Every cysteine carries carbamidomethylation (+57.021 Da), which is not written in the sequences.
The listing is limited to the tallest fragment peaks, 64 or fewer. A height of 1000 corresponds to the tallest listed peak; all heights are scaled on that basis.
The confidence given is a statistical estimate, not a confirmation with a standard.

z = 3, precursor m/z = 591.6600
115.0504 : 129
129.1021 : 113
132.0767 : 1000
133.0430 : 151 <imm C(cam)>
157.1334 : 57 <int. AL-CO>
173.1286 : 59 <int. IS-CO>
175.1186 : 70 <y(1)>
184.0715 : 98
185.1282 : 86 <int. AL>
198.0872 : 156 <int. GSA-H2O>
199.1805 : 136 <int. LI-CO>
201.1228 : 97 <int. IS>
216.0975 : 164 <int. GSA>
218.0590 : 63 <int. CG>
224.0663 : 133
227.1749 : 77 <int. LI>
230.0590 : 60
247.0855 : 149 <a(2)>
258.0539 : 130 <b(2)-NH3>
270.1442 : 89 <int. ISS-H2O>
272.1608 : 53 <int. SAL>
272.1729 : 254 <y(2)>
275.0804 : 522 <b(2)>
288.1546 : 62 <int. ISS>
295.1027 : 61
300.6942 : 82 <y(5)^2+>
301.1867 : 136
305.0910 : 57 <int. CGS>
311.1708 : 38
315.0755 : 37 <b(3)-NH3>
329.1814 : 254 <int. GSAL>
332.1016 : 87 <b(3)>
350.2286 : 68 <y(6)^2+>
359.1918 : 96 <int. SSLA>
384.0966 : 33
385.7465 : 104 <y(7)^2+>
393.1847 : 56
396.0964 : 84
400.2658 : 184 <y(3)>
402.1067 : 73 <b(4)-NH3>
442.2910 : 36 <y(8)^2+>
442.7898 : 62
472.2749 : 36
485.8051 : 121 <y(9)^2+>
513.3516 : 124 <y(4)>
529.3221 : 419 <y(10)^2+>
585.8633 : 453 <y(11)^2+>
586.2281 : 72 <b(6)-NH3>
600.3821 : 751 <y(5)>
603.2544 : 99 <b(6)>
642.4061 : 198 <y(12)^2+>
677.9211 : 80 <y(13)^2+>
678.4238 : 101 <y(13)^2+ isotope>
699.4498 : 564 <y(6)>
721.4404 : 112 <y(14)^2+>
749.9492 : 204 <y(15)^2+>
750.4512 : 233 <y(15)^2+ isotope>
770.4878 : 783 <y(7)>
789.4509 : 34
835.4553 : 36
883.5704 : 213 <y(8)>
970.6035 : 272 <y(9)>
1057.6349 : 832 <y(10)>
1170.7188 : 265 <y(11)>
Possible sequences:
- NCGSALISSLAVSLKPR 0.99
Formula: C75H133N23O24S
Cleavages seen: 15 of 16
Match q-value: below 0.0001
Source protein: CWF19-like protein 1 (Cwf19l1, Q8CI33)
Position in protein: 175-191
Neutral mass: 1771.958 Da

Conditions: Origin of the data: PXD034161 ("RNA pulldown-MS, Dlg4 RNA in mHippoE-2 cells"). Species of origin: Mus musculus. Peptides were generated by digestion with trypsin. The mass spectrometer was Q Exactive HF.